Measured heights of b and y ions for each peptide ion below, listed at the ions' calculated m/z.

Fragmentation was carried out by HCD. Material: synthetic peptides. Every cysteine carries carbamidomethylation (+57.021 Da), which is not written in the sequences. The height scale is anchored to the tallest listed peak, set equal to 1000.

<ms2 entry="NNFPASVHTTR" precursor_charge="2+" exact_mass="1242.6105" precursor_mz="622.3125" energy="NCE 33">
<mz>175.119 229.093 276.167 350.690 376.162 377.214 386.209 434.735 508.270 514.273 613.342 700.374 771.411 868.464 1015.532</mz>
<height>26 438 12 10 164 42 12 160 47 92 43 91 131 1000 110</height>
<ann>"y1" "b2" "y2" "y6++" "b3" "y3" "y7++" "y8++" "y9++" "y4" "y5" "y6" "y7" "y8" "y9"</ann>
</ms2>

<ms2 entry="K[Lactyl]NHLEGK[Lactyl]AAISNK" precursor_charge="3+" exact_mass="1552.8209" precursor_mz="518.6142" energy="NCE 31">
<mz>147.113 174.598 226.616 231.140 261.156 266.658 283.158 302.177 315.166 347.680 348.188 376.190 402.235 430.745 452.225 461.272 476.248 495.267 511.767 532.309 547.285 565.309 603.346 603.828 620.338 647.344 694.352 751.373 803.462 860.484 951.489 989.526 1022.527 1093.564 1102.610 1206.648</mz>
<height>215 2 15 61 306 31 15 24 70 88 969 27 88 8 358 686 345 18 172 956 52 241 1000 6 29 3 249 332 36 102 213 17 74 63 9 1</height>
<ann>"y1" "y3++" "b3++" "y4++" "y2" "y5++" "b4++" "y6++" "b2" "b5++" "y3" "b6++" "y7++" "y8++" "b3" "y4" "b7++" "y9++" "b8++" "y5" "b9++" "b4" "y6" "b10++" "y11++" "b11++" "b5" "b6" "y7" "y8" "b7" "y9" "b8" "b9" "y10" "b10"</ann>
</ms2>

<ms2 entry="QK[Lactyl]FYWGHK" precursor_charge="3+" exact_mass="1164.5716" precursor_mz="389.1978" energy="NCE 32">
<mz>142.589 147.113 171.100 264.140 284.172 320.160 329.182 341.193 345.672 419.206 476.250 519.264 527.273 639.314 690.336 837.404</mz>
<height>15 246 118 117 385 11 227 1000 137 185 314 100 756 46 164 71</height>
<ann>"y2++" "y1" "y3++" "y4++" "y2" "b4++" "b2" "y3" "y5++" "y6++" "b3" "y7++" "y4" "b4" "y5" "y6"</ann>
</ms2>

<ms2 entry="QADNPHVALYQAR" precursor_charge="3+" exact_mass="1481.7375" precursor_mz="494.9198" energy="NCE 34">
<mz>175.119 200.103 246.156 269.143 374.215 479.267 527.793 537.278 642.328 650.362 677.847 721.399 820.468 957.526 1054.579</mz>
<height>361 16 82 26 240 128 135 445 75 345 30 1000 673 108 18</height>
<ann>"y1" "b2" "y2" "y4++" "y3" "y8++" "y9++" "y4" "y11++" "y5" "y12++" "y6" "y7" "y8" "y9"</ann>
</ms2>

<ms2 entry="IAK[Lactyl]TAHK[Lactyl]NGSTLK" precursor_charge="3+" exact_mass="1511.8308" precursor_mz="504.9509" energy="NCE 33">
<mz>147.113 185.128 260.197 361.245 385.245 448.277 478.762 504.777 505.298 514.280 533.288 564.804 619.341 664.862 683.870 700.381 819.457 956.516 1027.553 1065.569 1128.601 1253.648</mz>
<height>294 166 141 66 79 27 264 31 78 100 15 280 222 699 12 1000 324 247 166 12 240 43</height>
<ann>"y1" "b2" "y2" "y3" "b3" "y4" "y8++" "b8++" "y5" "y9++" "b9++" "y10++" "y6" "y11++" "b12++" "y12++" "y7" "y8" "y9" "b9" "y10" "b11"</ann>
</ms2>

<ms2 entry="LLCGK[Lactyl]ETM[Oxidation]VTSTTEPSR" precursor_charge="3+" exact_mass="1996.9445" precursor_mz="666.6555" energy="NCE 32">
<mz>175.119 180.106 227.175 262.151 295.151 345.674 359.204 444.228 488.246 489.249 560.772 562.766 589.294 690.342 705.336 777.374 806.380 868.908 878.421 977.490 1124.525 1225.573</mz>
<height>140 9 326 18 28 11 691 261 265 136 43 20 500 412 2 1000 23 6 667 236 23 14</height>
<ann>"y1" "y3++" "b2" "y2" "y5++" "y6++" "y3" "b4" "y4" "y9++" "b9++" "y10++" "y5" "y6" "b12++" "y7" "y14++" "b15++" "y8" "y9" "y10" "y11"</ann>
</ms2>

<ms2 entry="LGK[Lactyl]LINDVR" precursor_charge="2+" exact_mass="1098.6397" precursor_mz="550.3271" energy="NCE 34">
<mz>171.113 175.119 274.187 371.229 503.257 616.341 729.425 929.541 986.563</mz>
<height>108 1000 462 422 221 293 428 60 305</height>
<ann>"b2" "y1" "y2" "b3" "y4" "y5" "y6" "y7" "y8"</ann>
</ms2>

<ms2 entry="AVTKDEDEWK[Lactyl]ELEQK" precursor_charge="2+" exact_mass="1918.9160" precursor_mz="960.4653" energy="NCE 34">
<mz>147.113 171.113 275.171 404.214 517.298 646.341 846.457 1405.648 1520.675</mz>
<height>990 483 675 388 616 458 470 579 1000</height>
<ann>"y1" "b2" "y2" "y3" "y4" "y5" "y6" "y10" "y11"</ann>
</ms2>

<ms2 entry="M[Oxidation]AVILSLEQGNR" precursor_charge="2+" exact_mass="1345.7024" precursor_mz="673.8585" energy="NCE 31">
<mz>175.119 219.080 318.148 346.183 431.232 474.242 544.316 603.284 716.369 744.432 803.401 916.485 1029.569 1128.637</mz>
<height>1000 456 876 86 191 313 30 117 67 22 829 785 629 226</height>
<ann>"y1" "b2" "b3" "y3" "b4" "y4" "b5" "y5" "y6" "b7" "y7" "y8" "y9" "y10"</ann>
</ms2>

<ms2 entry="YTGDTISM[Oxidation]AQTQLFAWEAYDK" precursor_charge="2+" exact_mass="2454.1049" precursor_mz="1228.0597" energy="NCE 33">
<mz>147.113 262.140 265.118 425.203 437.167 496.240 538.214 625.283 811.362 882.399 1029.468 1142.552 1270.610 1371.658</mz>
<height>644 608 500 789 291 1000 231 742 882 844 769 490 254 553</height>
<ann>"y1" "y2" "b2" "y3" "b4" "y4" "b5" "y5" "y6" "y7" "y8" "y9" "y10" "y11"</ann>
</ms2>

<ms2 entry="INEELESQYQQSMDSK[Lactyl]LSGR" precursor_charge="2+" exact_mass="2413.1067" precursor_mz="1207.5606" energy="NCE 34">
<mz>175.119 228.134 232.140 319.172 357.177 432.257 486.219 632.373 719.405 834.432 965.472 1052.504 1180.563 1308.621 1471.685 1599.743 1686.775</mz>
<height>406 581 386 808 412 493 674 251 1000 428 214 756 530 391 471 183 370</height>
<ann>"y1" "b2" "y2" "y3" "b3" "y4" "b4" "y5" "y6" "y7" "y8" "y9" "y10" "y11" "y12" "y13" "y14"</ann>
</ms2>

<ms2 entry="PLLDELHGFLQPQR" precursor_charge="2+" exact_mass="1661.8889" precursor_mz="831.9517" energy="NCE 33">
<mz>175.119 211.144 303.178 324.228 400.230 439.255 491.764 528.289 548.307 568.298 612.828 641.373 670.341 681.382 726.883 783.425 788.441 818.441 845.463 875.462 982.522 1022.531 1095.606 1135.615 1224.648 1263.673 1339.675 1452.759 1488.785 1565.844</mz>
<height>174 415 22 74 362 250 176 155 28 216 29 181 81 117 188 83 167 148 963 68 1000 77 295 85 245 138 292 188 31 42</height>
<ann>"y1" "b2" "y2" "b3" "y3" "b4" "y8++" "y4" "y9++" "b5" "y10++" "y5" "y11++" "b6" "y12++" "y13++" "y6" "b7" "y7" "b8" "y8" "b9" "y9" "b10" "y10" "b11" "y11" "y12" "b13" "y13"</ann>
</ms2>

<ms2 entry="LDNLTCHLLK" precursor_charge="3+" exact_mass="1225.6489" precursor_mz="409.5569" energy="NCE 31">
<mz>147.113 187.144 229.118 260.197 343.161 373.281 386.213 442.755 456.245 484.237 499.776 510.340 540.779 557.290 557.293 670.370 717.324 771.418 854.383 884.502 967.467</mz>
<height>872 95 520 282 201 198 191 152 12 16 309 175 4 464 464 392 7 1000 60 270 48</height>
<ann>"y1" "y3++" "b2" "y2" "b3" "y3" "y6++" "y7++" "b4" "b8++" "y8++" "y4" "b9++" "y9++" "b5" "y5" "b6" "y6" "b7" "y7" "b8"</ann>
</ms2>

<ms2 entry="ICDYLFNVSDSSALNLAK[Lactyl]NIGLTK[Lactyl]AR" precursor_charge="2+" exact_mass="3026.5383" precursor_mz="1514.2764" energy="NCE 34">
<mz>175.119 446.272 547.320 660.404 717.425 830.509 944.552 1144.668 1215.706 1328.790 1442.833 1555.917 1801.018</mz>
<height>636 229 384 237 1000 214 511 418 792 445 642 234 237</height>
<ann>"y1" "y3" "y4" "y5" "y6" "y7" "y8" "y9" "y10" "y11" "y12" "y13" "y16"</ann>
</ms2>